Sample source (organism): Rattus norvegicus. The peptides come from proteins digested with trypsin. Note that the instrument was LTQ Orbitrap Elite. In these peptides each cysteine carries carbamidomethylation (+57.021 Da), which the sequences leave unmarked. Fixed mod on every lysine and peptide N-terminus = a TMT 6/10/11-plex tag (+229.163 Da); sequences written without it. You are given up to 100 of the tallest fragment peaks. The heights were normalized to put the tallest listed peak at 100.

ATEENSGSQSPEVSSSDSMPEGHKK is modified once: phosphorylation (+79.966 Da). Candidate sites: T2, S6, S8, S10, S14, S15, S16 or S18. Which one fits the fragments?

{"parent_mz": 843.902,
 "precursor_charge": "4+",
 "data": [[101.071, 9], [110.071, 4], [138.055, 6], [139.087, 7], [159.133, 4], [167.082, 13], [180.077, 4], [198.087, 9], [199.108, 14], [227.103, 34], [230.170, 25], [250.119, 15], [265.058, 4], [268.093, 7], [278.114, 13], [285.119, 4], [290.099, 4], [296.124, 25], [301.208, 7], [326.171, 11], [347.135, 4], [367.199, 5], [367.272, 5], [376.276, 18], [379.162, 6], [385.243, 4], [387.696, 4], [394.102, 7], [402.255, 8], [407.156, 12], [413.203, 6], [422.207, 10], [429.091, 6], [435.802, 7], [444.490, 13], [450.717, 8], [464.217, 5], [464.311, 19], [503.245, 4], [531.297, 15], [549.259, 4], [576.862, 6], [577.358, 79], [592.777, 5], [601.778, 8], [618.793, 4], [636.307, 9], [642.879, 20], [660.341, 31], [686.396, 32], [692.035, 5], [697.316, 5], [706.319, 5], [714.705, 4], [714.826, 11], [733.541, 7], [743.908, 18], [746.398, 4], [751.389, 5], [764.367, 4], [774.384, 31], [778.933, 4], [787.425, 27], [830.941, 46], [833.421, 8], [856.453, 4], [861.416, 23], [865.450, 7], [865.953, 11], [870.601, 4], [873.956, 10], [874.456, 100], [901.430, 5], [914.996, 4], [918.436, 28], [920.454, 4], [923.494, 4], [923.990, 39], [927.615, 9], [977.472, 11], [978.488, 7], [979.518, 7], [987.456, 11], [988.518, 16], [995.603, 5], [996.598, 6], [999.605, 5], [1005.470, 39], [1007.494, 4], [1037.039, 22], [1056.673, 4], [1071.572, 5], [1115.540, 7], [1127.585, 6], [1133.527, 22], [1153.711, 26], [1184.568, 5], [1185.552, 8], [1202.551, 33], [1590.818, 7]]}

b8 at 1005.470, b9 at 1133.527 and y17++ at 1184.568: consistent with S10, not with S8. S10 accounts for b6 at 861.416, b7 at 918.436 and b8 at 1005.470, which S6 cannot do. The assignment to S10 agrees with y12++ at 874.456, y13++ at 923.990 and y15++ at 1037.039, while the assignment to S14 does not. The site is S10, and the peptide is written ATEENSGSQS[Phospho]PEVSSSDSMPEGHKK.

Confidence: 0.99
Ion assignments:
| m/z | ion |
|---|---|
| 101.071 | immonium Q |
| 110.071 | immonium H |
| 199.108 | int PE-CO |
| 227.103 | int PE |
| 230.170 | cleaved tag |
| 265.058 | int S[Phospho]P |
| 290.099 | int SSD |
| 301.208 | b1 |
| 326.171 | int PEV |
| 367.272 | y2++ |
| 376.276 | y1 |
| 385.243 | y6+++ |
| 394.102 | int S[Phospho]PE |
| 402.255 | b2 |
| 413.203 | int PEVS |
| 435.802 | y3++ |
| 464.311 | y4++ |
| 531.297 | b3 |
| 577.358 | y6++ |
| 642.879 | y7++ |
| 660.341 | b4 |
| 686.396 | y8++ |
| 733.541 | y2 |
| 743.908 | y9++ |
| 774.384 | b5 |
| 787.425 | y10++ |
| 830.941 | y11++ |
| 833.421 | a6 |
| 861.416 | b6 |
| 865.450 | y12-H2O++ |
| 865.953 | y12-H2O++ M+1 |
| 870.601 | y3 |
| 874.456 | y12++ |
| 918.436 | b7 |
| 923.990 | y13++ |
| 927.615 | y4 |
| 977.472 | a8 |
| 987.456 | b8-H2O |
| 988.518 | y14++ |
| 1005.470 | b8 |
| 1037.039 | y15++ |
| 1133.527 | b9 |
| 1153.711 | y6 |
| 1184.568 | y17++ |
| 1202.551 | b10-H3PO4 |